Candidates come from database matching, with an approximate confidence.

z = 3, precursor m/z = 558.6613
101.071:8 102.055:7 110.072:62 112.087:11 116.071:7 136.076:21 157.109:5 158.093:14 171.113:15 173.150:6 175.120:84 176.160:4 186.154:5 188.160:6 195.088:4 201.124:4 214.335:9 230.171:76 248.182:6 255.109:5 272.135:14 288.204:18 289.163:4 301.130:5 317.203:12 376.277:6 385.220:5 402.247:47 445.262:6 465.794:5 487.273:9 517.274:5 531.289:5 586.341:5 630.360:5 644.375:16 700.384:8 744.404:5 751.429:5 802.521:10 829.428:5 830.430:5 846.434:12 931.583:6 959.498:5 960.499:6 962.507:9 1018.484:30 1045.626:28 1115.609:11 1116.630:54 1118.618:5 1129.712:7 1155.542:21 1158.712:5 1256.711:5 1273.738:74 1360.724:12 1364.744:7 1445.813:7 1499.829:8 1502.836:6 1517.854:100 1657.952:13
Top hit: (tmt)-SQK(tmt)QNIDINR, very high
Backbone bonds with an ion: 9 of 9
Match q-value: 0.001
Protein's organism: Homo sapiens
Neutral mass: 1672.962 Da
Peak identities:
101.071,Q immonium
112.087,R-NH3 immonium
157.109,y1-H2O
158.093,y1-NH3
175.120,y1
230.171,whole tag
272.135,y2-NH3
289.163,y2
317.203,b1
385.220,y3-NH3
402.247,y3
445.262,b2
465.794,b4²⁺
517.274,y4
630.360,y5
744.404,y6
802.521,b3

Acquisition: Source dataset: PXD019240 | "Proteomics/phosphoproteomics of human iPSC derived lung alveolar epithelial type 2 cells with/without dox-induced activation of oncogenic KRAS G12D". Organism of origin: Homo sapiens. Recorded for this sample: strain: iPSC line with NKX2-1 GFP and SFTPC tdTomato reporters; material: iPSC-derived alveolar epithelial type 2 cells; genotype: doxycycline-inducible KRAS G12D in AAVS1; extract: whole proteome; tmt mix: doxycycline vs vehicle. Proteolysis: trypsin. Measurements were performed with Q Exactive HF-X as the instrument. Fragment m/z values are singly charged equivalents where a charge could be assigned, and as recorded otherwise.